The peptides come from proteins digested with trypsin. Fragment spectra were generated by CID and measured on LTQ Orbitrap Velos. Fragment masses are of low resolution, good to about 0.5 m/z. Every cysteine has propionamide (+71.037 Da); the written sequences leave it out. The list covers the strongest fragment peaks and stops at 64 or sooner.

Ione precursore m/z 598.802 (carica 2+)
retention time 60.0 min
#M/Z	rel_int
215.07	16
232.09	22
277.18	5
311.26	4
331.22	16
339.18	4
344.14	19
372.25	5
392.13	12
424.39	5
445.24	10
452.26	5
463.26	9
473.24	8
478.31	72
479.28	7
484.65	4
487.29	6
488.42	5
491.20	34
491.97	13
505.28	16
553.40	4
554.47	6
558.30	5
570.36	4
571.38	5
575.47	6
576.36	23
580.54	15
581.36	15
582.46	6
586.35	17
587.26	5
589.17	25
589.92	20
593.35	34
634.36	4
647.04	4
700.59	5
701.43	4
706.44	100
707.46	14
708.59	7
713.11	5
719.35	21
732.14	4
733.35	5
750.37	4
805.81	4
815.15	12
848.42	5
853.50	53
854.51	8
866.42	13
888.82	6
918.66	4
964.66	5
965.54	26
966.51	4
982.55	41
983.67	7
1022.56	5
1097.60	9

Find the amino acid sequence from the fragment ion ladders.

Neutral precursor mass: 1195.589 Da, from m/z 598.802 at charge 2+.

Beginning at water plus a proton (19.018), read the y ions from the C-terminus:
y2 232.09: +213.07 = a gap that may be G + R, or N + V (this step gives no order)
y3 331.22: +99.13 = V
y4 478.31: +147.09 = F
y5 593.35: +115.04 = D
y6 706.44: +113.09 = L/I
y7 853.50: +147.06 = F
y8 982.55: +129.05 = E
y9 1097.60: +115.05 = D
From the last y ion to the whole peptide (MH+): 99.00 = V

Take a proton (1.007) as the start and read the b series from the N-terminus:
b2 215.07: +214.06 = a gap that may be D + V, or L/I + T (this step gives no order)
b3 344.14: +129.07 = E
b4 491.20: +147.06 = F
b6 719.35: +228.15 = a gap that may be D + L/I, or E + V, or M + P, or N + N (this step gives no order)
b7 866.42: +147.07 = F
b8 965.54: +99.12 = V
b9 1022.56: +57.02 = G
Gap from the last b ion to MH+ - H2O: 156.03 = R

The spectrum matches VDEFIDFVGR, whose calculated mass is 1195.587 Da. The steps do not tell L from I, so the letters chosen there are not shown by the ladders.

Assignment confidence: firm
Identified fragments:
ion	m/z
y2	232.09
y3	331.22
y4	478.31
y5	593.35
y6	706.44
y7	853.50
y8	982.55
y9	1097.60
b2	215.07
b3	344.14
b4	491.20
b6	719.35
b7	866.42
b8	965.54
b9	1022.56
b4-H2O	473.24
b5-H2O	586.35
b7-H2O	848.42
a4	463.26
a5 or y5-NH3	576.36
y4 M+1	479.28
b5-H2O M+1	587.26
y6 M+1	707.46
y7 M+1	854.51
b8 M+1	966.51
y8 M+1	983.67